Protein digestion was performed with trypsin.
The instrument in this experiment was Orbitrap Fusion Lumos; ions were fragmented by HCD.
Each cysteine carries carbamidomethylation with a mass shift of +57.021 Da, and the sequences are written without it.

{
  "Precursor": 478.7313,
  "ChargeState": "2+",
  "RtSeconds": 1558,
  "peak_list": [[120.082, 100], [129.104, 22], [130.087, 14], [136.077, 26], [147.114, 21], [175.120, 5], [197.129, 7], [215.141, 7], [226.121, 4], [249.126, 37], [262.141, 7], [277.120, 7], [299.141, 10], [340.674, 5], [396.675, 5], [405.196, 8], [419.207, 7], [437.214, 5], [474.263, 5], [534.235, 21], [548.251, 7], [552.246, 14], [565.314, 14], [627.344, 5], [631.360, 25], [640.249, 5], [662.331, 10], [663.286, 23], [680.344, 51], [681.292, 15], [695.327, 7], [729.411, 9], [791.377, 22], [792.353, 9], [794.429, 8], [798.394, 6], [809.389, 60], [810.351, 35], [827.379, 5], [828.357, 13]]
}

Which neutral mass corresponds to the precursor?
955.448 Da, i.e. (m/z − 1.00728) × 2.

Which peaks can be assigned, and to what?
147.114 is y1, 262.141 is y2, 565.314 is y4, 680.344 is y5, 340.674 is y5++, 809.389 is y6, 405.196 is y6++, 277.120 is b2, 548.251 is b4, 695.327 is b5, 810.351 is b6, 129.104 is y1-H2O, 130.087 is y1-NH3, 662.331 is y5-H2O, 791.377 is y6-H2O, 792.353 is y6-NH3, 396.675 is b6-H2O++, 249.126 is a2, 419.207 is int DRF, 534.235 is int DRFD, 120.082 is imm. F

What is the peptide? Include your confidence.
FEDRFDK
Match probability: 0.99
Other contenders: none close

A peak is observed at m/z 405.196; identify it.
You are looking at y6++ at m/z 405.196, which corresponds to the last 6 residues (EDRFDK), charge 2+.